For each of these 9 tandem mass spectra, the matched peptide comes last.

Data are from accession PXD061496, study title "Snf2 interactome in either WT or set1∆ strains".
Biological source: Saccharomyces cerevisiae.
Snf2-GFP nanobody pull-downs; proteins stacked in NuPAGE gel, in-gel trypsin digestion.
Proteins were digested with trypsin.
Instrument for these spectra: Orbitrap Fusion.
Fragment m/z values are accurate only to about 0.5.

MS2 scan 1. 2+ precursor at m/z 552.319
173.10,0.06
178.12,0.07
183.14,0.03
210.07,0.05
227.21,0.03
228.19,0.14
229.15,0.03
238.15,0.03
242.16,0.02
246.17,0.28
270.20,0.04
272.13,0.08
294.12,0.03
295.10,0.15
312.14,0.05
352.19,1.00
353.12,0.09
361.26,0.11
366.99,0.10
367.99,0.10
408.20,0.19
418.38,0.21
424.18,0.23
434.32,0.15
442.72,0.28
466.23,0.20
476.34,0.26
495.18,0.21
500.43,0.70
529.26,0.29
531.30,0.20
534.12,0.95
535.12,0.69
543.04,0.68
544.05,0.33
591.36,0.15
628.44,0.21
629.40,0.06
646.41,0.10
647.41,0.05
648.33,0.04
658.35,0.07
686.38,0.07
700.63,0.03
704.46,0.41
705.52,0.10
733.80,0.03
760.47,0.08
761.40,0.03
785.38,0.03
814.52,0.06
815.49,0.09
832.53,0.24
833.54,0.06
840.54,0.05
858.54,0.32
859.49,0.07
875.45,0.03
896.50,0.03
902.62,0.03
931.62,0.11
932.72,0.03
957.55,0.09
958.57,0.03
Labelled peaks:
246.17: y2
476.34: y4
591.36: y5
704.46: y6
832.53: y7
931.62: y8
173.10: b2
272.13: b3
628.44: b6
858.54: b8
957.55: b9
228.19: y2-H2O
686.38: y6-H2O
814.52: y7-H2O
815.49: y7-NH3
840.54: b8-H2O
543.04: precursor-H2O(2+)
629.40: b6 isotope
705.52: y6 isotope
833.54: y7 isotope
859.49: b8 isotope
932.72: y8 isotope
958.57: b9 isotope
Hits:
#1 TAVKLDTEVK	0.99

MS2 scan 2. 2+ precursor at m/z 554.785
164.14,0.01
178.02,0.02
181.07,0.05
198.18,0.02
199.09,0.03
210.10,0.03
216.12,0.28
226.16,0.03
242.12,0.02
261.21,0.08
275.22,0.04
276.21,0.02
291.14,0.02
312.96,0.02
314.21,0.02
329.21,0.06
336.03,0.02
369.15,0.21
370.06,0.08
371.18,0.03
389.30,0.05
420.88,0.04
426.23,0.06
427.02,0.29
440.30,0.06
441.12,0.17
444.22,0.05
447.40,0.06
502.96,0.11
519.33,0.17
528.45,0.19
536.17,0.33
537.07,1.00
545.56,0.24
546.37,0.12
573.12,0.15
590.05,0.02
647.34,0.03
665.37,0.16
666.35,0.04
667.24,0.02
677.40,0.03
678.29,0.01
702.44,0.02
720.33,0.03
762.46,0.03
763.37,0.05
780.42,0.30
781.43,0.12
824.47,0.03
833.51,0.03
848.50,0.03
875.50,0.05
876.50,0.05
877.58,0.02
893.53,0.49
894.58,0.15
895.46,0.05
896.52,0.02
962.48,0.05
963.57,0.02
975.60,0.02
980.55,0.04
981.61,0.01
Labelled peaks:
261.21: y2
389.30: y3
536.17: y4
665.37: y5
780.42: y6
893.53: y7
447.40: y7(2+)
216.12: b2
329.21: b3
444.22: b4
720.33: b6
848.50: b7
962.48: b8
519.33: y4-NH3
647.34: y5-H2O
762.46: y6-H2O
763.37: y6-NH3
875.50: y7-H2O
198.18: b2-H2O
199.09: b2-NH3
426.23: b4-H2O
702.44: b6-H2O
545.56: precursor-H2O(2+)
666.35: y5 isotope
781.43: y6 isotope
894.58: y7 isotope
963.57: b8 isotope
Hits:
#1 SQLDEFKNK	0.99

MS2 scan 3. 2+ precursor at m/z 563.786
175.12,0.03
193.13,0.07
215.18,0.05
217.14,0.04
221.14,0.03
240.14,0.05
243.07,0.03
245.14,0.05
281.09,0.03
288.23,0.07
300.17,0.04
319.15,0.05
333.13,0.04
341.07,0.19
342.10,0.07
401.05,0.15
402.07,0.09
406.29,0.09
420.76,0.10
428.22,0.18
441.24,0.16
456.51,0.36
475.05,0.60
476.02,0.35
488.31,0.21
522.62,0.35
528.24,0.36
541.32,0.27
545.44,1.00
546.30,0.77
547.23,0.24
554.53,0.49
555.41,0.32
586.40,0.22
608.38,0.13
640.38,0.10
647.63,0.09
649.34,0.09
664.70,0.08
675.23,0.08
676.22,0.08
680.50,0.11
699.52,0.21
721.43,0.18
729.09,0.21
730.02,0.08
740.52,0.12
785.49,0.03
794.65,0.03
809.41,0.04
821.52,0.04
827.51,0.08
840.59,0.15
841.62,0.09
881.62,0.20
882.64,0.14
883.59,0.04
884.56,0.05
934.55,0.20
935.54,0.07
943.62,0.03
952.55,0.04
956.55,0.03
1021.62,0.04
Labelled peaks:
193.13: y2
680.50: y7
827.51: y8
956.55: y9
300.17: b3
649.34: b6
821.52: b8
934.55: b9
1021.62: b10
175.12: y2-H2O
288.23: y3-H2O
809.41: y8-H2O
554.53: precursor-H2O(2+)
935.54: b9 isotope
Hits:
#1 AVEFTTTALSS	0.90

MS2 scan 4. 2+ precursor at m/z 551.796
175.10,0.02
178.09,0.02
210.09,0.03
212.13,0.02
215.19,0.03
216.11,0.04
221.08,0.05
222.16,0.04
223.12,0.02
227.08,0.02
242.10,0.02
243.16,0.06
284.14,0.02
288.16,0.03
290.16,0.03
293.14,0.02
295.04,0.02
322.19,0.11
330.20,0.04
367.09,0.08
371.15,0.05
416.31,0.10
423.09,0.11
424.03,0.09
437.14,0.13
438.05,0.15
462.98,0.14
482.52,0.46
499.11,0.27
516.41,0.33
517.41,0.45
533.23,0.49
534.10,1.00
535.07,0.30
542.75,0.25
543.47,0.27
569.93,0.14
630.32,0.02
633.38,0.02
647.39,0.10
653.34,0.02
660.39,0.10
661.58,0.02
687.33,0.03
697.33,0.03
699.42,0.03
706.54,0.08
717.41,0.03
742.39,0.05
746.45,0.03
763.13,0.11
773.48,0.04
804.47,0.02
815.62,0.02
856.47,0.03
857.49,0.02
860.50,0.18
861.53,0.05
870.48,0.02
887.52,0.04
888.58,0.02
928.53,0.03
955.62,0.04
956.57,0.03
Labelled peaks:
175.10: y1
288.16: y2
416.31: y3
660.39: y5
773.48: y6
887.52: y7
216.11: b2
330.20: b3
687.33: b6
928.53: b8
542.75: precursor-H2O(2+)
661.58: y5 isotope
888.58: y7 isotope
Hits:
#1 TNNLEDKLR	0.90

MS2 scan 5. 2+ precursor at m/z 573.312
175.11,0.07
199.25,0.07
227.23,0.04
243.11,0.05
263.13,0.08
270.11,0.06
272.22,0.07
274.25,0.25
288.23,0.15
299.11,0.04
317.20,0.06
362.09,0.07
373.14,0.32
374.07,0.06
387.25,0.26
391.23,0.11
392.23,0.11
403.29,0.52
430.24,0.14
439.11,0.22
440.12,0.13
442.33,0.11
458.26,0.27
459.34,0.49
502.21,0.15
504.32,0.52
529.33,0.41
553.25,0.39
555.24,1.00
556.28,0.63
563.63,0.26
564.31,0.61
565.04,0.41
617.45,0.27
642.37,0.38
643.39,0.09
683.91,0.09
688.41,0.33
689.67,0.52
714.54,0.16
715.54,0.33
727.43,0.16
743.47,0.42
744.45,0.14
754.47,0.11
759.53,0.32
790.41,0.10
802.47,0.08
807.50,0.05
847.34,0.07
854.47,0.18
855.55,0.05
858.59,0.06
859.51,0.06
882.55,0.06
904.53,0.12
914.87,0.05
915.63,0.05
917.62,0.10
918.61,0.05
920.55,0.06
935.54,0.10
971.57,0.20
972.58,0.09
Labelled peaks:
175.11: y1
288.23: y2
504.32: y4
403.29: y7(2+)
555.24: b5
642.37: b6
858.59: b8
971.57: b9
270.11: y2-H2O
439.11: b4-NH3
754.47: b7-NH3
564.31: precursor-H2O(2+)
643.39: b6 isotope
972.58: b9 isotope
Hits:
#1 NILDVSESLR	0.90

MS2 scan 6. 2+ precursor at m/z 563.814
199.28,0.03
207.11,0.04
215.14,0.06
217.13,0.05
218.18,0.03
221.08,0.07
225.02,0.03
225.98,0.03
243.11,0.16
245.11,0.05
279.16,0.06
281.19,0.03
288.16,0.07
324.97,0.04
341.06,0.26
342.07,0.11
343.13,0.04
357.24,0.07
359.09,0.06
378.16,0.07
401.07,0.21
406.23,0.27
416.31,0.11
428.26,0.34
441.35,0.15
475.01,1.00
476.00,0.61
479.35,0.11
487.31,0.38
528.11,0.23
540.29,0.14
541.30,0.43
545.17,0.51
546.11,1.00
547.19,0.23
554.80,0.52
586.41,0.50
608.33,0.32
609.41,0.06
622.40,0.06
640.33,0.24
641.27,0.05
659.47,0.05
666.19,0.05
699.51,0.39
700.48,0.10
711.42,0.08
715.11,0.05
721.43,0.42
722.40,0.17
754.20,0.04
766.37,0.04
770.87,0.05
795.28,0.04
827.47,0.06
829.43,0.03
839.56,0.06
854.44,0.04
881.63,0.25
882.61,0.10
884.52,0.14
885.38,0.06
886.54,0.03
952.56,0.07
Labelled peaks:
541.30: y4
711.42: y6
839.56: y7
288.16: b3
416.31: b4
586.41: b6
554.80: precursor-H2O(2+)
Hits:
#1 SSIQLGEHKK	0.90

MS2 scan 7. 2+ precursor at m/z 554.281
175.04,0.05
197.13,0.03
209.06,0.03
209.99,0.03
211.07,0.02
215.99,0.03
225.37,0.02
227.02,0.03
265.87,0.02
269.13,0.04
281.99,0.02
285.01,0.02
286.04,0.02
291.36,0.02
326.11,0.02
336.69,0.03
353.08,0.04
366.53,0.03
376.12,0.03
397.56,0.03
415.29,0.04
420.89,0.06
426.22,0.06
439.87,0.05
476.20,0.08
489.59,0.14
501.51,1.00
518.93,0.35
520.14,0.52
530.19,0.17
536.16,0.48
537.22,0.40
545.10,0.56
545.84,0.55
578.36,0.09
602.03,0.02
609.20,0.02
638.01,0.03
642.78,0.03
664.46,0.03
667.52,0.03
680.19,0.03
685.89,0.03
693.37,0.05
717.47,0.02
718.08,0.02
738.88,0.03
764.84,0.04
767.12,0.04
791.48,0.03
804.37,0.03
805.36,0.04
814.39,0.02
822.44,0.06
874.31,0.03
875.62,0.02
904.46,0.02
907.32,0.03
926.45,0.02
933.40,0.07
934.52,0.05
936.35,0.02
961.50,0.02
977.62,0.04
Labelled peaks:
175.04: y1
578.36: y4
693.37: y5
822.44: y6
489.59: y7(2+)
415.29: b3
530.19: b4
933.40: b7
804.37: y6-H2O
961.50: y7-NH3
269.13: b2-NH3
545.10: precursor-H2O(2+)
934.52: b7 isotope
Hits:
#1 EREDFQKR	0.99

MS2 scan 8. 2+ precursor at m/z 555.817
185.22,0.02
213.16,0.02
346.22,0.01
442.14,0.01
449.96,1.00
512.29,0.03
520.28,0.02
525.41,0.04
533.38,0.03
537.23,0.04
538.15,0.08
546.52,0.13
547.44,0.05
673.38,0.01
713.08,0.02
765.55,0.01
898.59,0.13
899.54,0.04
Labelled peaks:
346.22: y3
673.38: y6
898.59: y8
449.96: y8(2+)
213.16: b2
537.23: b5
765.55: b7
520.28: b5-NH3
185.22: a2
546.52: precursor-H2O(2+)
899.54: y8 isotope
Hits:
#1 VIPQVEVGNR	0.90

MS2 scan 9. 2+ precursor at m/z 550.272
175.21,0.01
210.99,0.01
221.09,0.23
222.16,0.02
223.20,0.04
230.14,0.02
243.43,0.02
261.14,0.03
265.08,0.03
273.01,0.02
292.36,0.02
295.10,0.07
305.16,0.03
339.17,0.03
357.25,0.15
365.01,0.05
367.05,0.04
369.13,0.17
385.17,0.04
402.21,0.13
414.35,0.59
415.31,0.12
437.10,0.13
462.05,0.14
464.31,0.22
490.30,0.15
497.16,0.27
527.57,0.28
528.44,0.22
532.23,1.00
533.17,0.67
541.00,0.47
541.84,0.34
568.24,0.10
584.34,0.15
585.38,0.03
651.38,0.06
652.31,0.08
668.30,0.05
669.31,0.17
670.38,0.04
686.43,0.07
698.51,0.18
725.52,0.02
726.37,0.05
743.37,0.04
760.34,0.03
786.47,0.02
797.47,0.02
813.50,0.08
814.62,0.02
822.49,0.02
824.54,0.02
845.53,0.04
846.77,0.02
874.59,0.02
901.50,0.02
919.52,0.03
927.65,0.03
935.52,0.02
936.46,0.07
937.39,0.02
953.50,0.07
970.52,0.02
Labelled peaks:
357.25: y3
414.35: y4
527.57: y5
584.34: y6
698.51: y7
813.50: y8
927.65: y9
464.31: y9(2+)
402.21: b4
686.43: b7
743.37: b8
953.50: b10
385.17: b4-NH3
668.30: b7-H2O
669.31: b7-NH3
726.37: b8-NH3
822.49: b9-H2O
935.52: b10-H2O
936.46: b10-NH3
541.00: precursor-H2O(2+)
415.31: y4 isotope
585.38: y6 isotope
670.38: b7-NH3 isotope
814.62: y8 isotope
937.39: b10-NH3 isotope
Hits:
#1 GDNDNGLGPLK	0.99